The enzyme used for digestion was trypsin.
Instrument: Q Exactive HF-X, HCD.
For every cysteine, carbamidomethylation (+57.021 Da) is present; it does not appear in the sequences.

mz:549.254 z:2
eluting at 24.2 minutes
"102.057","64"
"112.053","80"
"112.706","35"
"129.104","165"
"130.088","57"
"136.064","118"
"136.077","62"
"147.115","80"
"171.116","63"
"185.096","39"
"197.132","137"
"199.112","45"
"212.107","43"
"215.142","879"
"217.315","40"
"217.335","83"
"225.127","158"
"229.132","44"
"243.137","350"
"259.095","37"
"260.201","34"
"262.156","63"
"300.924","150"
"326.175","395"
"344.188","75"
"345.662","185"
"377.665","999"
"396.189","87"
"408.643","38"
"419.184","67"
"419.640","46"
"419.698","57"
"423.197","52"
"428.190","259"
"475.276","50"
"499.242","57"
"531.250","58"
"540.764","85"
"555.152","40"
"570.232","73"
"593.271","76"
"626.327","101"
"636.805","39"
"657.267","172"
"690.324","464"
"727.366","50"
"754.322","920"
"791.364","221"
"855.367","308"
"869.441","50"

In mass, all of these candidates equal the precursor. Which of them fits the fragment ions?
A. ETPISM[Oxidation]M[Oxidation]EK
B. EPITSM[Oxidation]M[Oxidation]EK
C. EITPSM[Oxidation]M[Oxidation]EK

C = EITPSM[Oxidation]M[Oxidation]EK.

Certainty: secure
Peak identities: a1 102.057; y1-H2O 129.104; y1-NH3 130.088; y1 147.115; TP-CO internal 171.116; PS internal 185.096; TP internal 199.112; a2 215.142; b2-H2O 225.127; b2 243.137; b3-H2O 326.175; b3 344.188; y6-CH4SO++ 345.662; y6++ 377.665; y7-CH4SO++ 396.189; y7-H2O++ 419.184; y3 423.197; y7++ 428.190; y4 570.232; y5-CH4SO 593.271; y5 657.267; y6-CH4SO 690.324; y6 754.322; y7 855.367